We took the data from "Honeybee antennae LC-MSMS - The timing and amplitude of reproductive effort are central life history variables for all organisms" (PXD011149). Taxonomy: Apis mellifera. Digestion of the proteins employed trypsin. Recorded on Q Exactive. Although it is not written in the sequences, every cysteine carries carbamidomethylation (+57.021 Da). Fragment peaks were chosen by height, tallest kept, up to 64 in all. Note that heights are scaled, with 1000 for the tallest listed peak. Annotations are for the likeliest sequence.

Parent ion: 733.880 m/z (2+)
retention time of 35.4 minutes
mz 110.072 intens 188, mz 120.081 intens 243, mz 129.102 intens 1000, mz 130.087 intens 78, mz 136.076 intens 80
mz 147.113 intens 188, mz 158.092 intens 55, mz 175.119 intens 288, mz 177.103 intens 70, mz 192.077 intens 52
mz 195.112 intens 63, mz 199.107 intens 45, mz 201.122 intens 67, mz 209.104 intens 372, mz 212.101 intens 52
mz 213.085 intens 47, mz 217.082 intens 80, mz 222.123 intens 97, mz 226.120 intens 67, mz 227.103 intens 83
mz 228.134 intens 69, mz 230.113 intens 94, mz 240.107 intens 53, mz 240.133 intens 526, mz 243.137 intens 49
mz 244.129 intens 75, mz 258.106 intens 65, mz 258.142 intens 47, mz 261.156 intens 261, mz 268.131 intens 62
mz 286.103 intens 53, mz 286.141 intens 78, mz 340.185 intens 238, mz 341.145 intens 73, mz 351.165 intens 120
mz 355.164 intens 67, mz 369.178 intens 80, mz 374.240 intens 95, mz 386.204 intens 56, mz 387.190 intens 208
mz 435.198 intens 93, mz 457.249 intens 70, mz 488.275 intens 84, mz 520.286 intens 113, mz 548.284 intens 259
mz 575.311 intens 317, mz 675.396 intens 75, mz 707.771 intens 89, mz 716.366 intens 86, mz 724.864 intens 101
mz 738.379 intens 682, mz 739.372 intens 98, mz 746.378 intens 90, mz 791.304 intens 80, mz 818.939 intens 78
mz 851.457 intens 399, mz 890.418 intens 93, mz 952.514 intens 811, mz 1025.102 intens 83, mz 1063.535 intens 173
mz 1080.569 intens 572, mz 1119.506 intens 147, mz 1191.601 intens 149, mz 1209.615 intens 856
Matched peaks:
175.119: y1 +R
488.275: y4 +LAE
575.311: y5 +S
738.379: y6 +Y
851.457: y7 +L
952.514: y8 +T
1080.569: y9 +Q
1209.615: y10 +E
258.142: b2 +EK
387.190: b3 +E
158.092: y1-NH3
1063.535: y9-NH3
1191.601: y10-H2O
240.133: b2-H2O
369.178: b3-H2O
724.864: prec-H2O^2+
201.122: int(SL)
212.101: int(QT-H2O)
230.113: int(QT)
258.106: int(EQ)
386.204: int(KEQ)
136.076: Imm-Y
Sequence: EKEQTLYSLAER
Est. probability: 99%
Runners-up: n/a
Modified residues: none
Chemical formula: C63H103N17O23
Calculated mass: 1465.7413 Da
Matched intensity: 52%
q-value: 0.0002
Precursor neutral mass: 1465.745 Da
Residues whose order the peaks leave open: E1-K2, L9-E11